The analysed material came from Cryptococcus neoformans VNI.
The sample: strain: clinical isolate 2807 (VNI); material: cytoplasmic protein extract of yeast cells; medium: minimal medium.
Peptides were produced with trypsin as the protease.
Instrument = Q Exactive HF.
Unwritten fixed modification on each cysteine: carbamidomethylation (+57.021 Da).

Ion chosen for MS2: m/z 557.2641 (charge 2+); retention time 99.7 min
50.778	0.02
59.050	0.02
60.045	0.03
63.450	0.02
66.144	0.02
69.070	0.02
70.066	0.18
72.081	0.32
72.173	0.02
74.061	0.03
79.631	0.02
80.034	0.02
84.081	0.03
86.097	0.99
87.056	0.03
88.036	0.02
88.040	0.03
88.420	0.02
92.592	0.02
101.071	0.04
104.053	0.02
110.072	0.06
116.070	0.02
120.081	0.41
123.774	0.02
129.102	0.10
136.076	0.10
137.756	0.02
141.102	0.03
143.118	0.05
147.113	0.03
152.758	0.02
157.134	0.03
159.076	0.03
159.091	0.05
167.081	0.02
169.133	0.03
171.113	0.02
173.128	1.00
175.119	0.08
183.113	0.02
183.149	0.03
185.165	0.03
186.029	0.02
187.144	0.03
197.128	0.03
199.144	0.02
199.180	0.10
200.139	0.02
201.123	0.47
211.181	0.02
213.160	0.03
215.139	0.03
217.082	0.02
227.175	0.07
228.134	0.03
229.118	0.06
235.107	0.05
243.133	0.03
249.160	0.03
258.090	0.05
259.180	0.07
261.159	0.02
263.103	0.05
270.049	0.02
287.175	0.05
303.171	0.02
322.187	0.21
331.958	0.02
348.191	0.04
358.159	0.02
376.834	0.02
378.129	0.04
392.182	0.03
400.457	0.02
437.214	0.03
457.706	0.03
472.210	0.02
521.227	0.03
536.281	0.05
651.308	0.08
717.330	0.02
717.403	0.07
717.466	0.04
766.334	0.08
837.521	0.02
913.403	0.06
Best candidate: SLFDDVDFR
ID confidence: very strong
Modifications: none; Formula: C50H72N12O17; Mass error: -0.2 ppm; Measured neutral mass: 1112.514 Da; Specificity: one end was not made by the enzyme
Identified fragments:
173.13	a2
86.10	Imm-L/I
201.12	b2
120.08	Imm-F
72.08	Imm-V
322.19	y2
766.33	y6
651.31	y5
175.12	y1
913.40	y7
263.10	internal FD
235.11	internal FD-CO
536.28	y4
378.13	internal FDD
348.19	b3
437.21	y3
88.04	Imm-D
60.05	a1
183.11	b2-H2O
261.16	internal LF